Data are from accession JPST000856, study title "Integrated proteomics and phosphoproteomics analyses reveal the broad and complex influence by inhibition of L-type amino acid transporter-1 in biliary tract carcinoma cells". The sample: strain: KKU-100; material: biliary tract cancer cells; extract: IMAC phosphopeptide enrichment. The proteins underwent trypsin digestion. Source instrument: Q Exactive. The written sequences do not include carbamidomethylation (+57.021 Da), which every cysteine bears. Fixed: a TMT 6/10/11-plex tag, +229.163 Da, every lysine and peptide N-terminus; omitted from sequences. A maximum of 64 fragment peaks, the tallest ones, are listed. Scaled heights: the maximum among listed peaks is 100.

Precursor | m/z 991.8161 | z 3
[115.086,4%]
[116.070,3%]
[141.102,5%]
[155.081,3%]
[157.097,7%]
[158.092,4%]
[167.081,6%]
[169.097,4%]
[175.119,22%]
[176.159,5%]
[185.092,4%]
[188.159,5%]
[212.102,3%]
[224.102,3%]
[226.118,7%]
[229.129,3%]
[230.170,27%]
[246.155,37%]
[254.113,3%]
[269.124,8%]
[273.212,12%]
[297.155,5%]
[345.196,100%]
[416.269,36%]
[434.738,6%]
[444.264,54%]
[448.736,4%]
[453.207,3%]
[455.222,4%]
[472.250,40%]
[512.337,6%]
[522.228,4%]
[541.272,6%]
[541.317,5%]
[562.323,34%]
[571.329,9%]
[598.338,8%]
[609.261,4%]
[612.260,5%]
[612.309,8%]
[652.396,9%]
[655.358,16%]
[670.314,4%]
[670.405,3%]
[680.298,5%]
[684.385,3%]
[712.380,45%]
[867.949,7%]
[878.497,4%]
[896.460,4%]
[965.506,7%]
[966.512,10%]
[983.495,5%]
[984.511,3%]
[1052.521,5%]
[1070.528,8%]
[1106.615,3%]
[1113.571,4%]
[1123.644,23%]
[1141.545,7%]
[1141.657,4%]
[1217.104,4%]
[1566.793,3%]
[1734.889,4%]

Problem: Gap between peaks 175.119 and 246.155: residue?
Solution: Gap of 71.036 observed, consistent with residue mass 71.037 for alanine (A).

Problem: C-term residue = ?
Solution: Residue: arginine (R).

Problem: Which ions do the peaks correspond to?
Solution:
  175.119 y1+ +R
  246.155 y2+ +A
  472.250 y4+ +PE
  345.196 b1+ +D
  444.264 b2+ +V
  541.317 b3+ +P
  598.338 b4+ +G
  655.358 b5+ +G
  712.380 b6+ +G
  896.460 b8+ +PS
  983.495 b9+ +S
  1070.528 b10+ +S
  158.092 y1-NH3+
  229.129 y2-NH3+
  455.222 y4-NH3+
  541.272 y5-H3PO4+
  612.309 y6-H3PO4+
  1123.644 y9-H3PO4+
  562.323 y9-H3PO4++
  1566.793 y14-H3PO4+
  1734.889 y16-H3PO4+
  867.949 y16-H3PO4++
  1052.521 b10-H2O+
  416.269 a2+
  684.385 a6+
  141.102 int(AP-CO)
  155.081 int(PG)
  157.097 int(PS-CO)
  167.081 int(PS-H2O)
  169.097 int(AP)
  185.092 int(PS)
  212.102 int(PGG)
  226.118 int(PAG)
  269.124 int(PGGG)
  297.155 int(APAG)
  453.207 int(PGGGPS)
  512.337 int(GPK)
  230.170 cleaved tag

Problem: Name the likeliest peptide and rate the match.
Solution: DVPGGGPSSSAPAGAEADGPKAS(ph)PEAR (0.99)

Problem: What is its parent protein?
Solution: MICAL-like protein 1 (MICALL1, Q8N3F8), residues 251 to 277.